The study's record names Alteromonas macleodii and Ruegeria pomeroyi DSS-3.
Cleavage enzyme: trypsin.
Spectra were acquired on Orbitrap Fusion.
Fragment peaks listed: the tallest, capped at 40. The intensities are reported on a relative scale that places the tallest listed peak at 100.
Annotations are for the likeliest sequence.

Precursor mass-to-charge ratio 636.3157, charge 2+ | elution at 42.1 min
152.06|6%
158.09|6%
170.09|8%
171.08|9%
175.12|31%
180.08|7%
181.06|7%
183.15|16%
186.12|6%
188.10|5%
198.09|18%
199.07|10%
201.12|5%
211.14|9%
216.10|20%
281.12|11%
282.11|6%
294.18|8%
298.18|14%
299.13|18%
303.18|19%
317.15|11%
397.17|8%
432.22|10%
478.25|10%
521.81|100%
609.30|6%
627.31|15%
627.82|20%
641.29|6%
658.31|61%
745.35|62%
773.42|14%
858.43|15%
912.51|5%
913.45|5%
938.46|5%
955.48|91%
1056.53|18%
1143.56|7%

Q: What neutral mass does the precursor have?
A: 1270.617 Da [(m/z − 1.00728) × 2].

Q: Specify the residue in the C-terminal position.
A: R (arginine).

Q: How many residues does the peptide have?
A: 11 amino acid residues.

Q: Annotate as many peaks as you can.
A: {"175.12": "y_1", "303.18": "y_2", "432.22": "y_3", "658.31": "y_5", "745.35": "y_6", "858.43": "y_7", "955.48": "y_8", "478.25": "y_8(2+)", "1056.53": "y_9", "1143.56": "y_10", "216.10": "b_2", "317.15": "b_3", "158.09": "y_1-17", "641.29": "y_5-17", "938.46": "y_8-17", "198.09": "b_2-18", "199.07": "b_2-17", "299.13": "b_3-18", "397.17": "b_4-17", "188.10": "a_2", "627.31": "parent-18(2+)", "183.15": "internal PL-28", "201.12": "internal LS", "211.14": "internal PL", "298.18": "internal PLS"}

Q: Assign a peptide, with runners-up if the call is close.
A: QSTPLSPEEQR (prob. 0.99)

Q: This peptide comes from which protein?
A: Non-ribosomal peptide synthase (SPO0849, Q5LV53, Ruegeria pomeroyi), residues 1692 to 1702.

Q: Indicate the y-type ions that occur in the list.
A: y1, y2, y3, y5, y6, y7, y8, y9 and y10.

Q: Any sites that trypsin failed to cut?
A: Zero missed sites.

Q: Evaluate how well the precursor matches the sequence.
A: That is an error of +1.2 ppm, since the calculated m/z is 636.3149.